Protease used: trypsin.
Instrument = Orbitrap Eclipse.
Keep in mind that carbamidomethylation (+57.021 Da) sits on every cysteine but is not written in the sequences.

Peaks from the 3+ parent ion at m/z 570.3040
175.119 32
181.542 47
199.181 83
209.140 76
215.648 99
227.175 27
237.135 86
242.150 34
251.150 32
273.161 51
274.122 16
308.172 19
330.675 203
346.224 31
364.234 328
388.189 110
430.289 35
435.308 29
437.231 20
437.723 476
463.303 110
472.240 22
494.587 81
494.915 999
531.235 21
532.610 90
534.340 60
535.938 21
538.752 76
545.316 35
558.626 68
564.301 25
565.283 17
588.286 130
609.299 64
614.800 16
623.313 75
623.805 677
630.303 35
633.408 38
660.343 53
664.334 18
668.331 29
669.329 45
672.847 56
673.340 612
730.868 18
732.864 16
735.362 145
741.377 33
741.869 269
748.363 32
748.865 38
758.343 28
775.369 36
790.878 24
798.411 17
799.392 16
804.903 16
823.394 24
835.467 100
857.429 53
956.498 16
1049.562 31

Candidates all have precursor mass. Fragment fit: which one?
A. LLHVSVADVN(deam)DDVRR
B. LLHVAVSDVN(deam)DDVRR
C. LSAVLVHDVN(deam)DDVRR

LLHVAVSDVN(deam)DDVRR, choice B. b and y ions matched: 19 for A, 23 for B and 13 for C.

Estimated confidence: 99%
Fragment matches: 175.119: y1, 199.181: a2, 209.140: internal-HV-CO, 215.648: y3++, 227.175: b2, 237.135: internal-HV, 251.150: internal-LH, 273.161: y4++, 308.172: internal-HVA, 330.675: y5++, 346.224: b3-H2O, 364.234: b3, 388.189: y6++, 430.289: y3, 435.308: a4, 437.723: y7++, 463.303: b4, 494.915: y13+++, 532.610: y14+++, 534.340: b5, 538.752: y9++, 545.316: y4, 564.301: prec-H2O+++, 588.286: y10++, 614.800: y11-H2O++, 623.805: y11++, 633.408: b6, 660.343: y5, 664.334: y12-H2O++, 673.340: y12++, 732.864: y13-H2O++, 741.869: y13++, 758.343: y6-NH3, 775.369: y6, 798.411: y14++, 835.467: b8, 1049.562: b10